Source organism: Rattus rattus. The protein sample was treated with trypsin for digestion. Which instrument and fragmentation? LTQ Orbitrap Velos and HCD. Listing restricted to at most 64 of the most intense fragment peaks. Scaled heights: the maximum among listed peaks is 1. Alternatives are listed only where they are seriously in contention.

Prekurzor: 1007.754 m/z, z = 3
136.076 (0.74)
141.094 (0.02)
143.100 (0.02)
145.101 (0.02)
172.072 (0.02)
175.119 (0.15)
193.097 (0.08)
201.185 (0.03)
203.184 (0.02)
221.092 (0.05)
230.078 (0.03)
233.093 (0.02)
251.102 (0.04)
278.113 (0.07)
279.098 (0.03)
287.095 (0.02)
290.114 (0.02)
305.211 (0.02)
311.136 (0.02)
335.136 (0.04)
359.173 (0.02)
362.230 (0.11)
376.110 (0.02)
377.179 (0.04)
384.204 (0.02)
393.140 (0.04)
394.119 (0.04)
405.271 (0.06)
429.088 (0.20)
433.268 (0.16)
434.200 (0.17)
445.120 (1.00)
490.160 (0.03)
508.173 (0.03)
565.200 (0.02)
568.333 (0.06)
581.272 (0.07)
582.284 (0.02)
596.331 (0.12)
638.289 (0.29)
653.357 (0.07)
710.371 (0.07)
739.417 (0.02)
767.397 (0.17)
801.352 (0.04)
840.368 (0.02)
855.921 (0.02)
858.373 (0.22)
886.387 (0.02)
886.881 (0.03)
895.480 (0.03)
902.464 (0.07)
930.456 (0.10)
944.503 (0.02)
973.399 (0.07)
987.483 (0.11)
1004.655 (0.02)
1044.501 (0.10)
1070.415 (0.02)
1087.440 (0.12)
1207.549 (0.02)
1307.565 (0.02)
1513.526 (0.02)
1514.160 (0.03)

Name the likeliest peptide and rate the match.
[+304.2054]-GAYGGGYGGYDDYNGYNDGYGFGSDR (high)

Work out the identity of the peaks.
- y_1, 175.119
- y_3, 377.179
- y_4, 434.200
- y_5, 581.272
- y_6, 638.289
- y_7, 801.352
- y_8, 858.373
- y_9, 973.399
- y_10, 1087.440
- b_1, 362.230
- b_2, 433.268
- b_3, 596.331
- b_4, 653.357
- b_5, 710.371
- b_6, 767.397
- b_7, 930.456
- b_8, 987.483
- b_9, 1044.501
- b_10, 1207.549
- y_3-H2O, 359.173
- y_6-NH3++, 311.136
- y_8-H2O, 840.368
- y_10-NH3, 1070.415
- a_2, 405.271
- a_3, 568.333
- a_7, 902.464
- int. NG, 172.072
- int. YG-CO, 193.097
- int. YG, 221.092
- int. ND, 230.078
- int. YD-CO, 251.102
- int. YN, 278.113
- int. YD, 279.098
- int. NDG, 287.095
- int. YNG, 335.136
- int. DYN, 393.140
- int. YDD, 394.119
- int. DDYN, 508.173
- Y immonium, 136.076
- cleaved tag, 305.211
- y_5 isotope, 582.284